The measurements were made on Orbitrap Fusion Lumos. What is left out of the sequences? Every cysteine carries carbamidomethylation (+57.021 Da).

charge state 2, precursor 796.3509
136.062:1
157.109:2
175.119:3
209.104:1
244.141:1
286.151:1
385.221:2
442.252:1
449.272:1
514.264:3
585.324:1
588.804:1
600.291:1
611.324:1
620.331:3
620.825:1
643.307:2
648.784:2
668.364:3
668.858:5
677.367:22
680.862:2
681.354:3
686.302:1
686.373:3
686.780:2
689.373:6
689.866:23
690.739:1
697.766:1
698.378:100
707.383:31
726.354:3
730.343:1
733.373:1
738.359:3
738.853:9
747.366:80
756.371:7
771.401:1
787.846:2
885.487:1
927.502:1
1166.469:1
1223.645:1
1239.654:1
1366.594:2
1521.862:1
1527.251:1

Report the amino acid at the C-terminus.
R (arginine).

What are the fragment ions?
175.119: y1; 385.221: b3; 514.264: b4; 643.307: b5; 771.401: b6; 927.502: b7; 157.109: y1-H2O; 244.141: y2-H3PO4; 747.366: precursor-H3PO4++; 787.846: precursor-NH3++

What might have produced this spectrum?
RVEEEKRGS(ph)VS(ph)R (near certain, 99%)

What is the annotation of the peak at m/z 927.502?
The m/z 927.502 peak is b7, meaning the first 7 residues (RVEEEKR), charge 1+.

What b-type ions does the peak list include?
b3, b4, b5, b6 and b7.